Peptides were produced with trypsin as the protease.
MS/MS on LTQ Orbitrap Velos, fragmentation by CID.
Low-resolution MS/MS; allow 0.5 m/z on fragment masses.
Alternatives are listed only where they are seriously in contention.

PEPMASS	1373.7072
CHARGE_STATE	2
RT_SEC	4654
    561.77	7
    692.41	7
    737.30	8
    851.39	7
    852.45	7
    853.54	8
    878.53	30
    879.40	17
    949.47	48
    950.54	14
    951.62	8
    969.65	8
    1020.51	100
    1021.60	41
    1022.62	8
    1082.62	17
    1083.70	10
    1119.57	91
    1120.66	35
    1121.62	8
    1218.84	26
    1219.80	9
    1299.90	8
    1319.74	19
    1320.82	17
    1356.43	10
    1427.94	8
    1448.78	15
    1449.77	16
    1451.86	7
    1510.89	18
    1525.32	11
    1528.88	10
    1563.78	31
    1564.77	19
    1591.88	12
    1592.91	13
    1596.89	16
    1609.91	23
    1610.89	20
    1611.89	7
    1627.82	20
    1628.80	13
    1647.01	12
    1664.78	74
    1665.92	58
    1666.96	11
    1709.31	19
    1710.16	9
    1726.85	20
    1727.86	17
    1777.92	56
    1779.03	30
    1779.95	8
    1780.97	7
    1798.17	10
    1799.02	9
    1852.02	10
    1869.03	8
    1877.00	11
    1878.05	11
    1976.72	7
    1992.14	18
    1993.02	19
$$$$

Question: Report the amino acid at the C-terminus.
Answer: K, that is, lysine.

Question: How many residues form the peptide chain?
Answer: 26 residues in total.

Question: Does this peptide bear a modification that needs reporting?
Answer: None to report.

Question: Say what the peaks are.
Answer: 692.41 y6, 878.53 y8, 949.47 y9, 1020.51 y10, 1119.57 y11, 1218.84 y12, 1319.74 y13, 1448.78 y14, 1563.78 y15, 1664.78 y16, 1777.92 y17, 1877.00 y18, 1992.14 y19, 969.65 b9, 1082.62 b10, 1528.88 b14, 1627.82 b15, 1726.85 b16, 1869.03 b18, 737.30 b7-18, 853.54 b8-17, 1609.91 b15-18, 1852.02 b18-17, 879.40 y8 iso1, 950.54 y9 iso1, 1021.60 y10 iso1, 1083.70 b10 iso1, 1120.66 y11 iso1, 1219.80 y12 iso1, 1320.82 y13 iso1, 1449.77 y14 iso1, 1564.77 y15 iso1, 1610.89 b15-18 iso1, 1628.80 b15 iso1, 1665.92 y16 iso1, 1727.86 b16 iso1, 1779.03 y17 iso1, 1878.05 y18 iso1, 1993.02 y19 iso1

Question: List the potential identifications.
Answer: VTLDNIVDVITDETVVAAGEMITAEK
Probability correct: 99%

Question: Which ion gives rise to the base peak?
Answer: The ion y10 gives the peak at m/z 1020.51; it corresponds to the last 10 residues (AAGEMITAEK), charge 1+.

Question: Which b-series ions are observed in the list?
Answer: b9, b10, b14, b15, b16 and b18.

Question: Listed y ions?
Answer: y6, y8, y9, y10, y11, y12, y13, y14, y15, y16, y17, y18 and y19.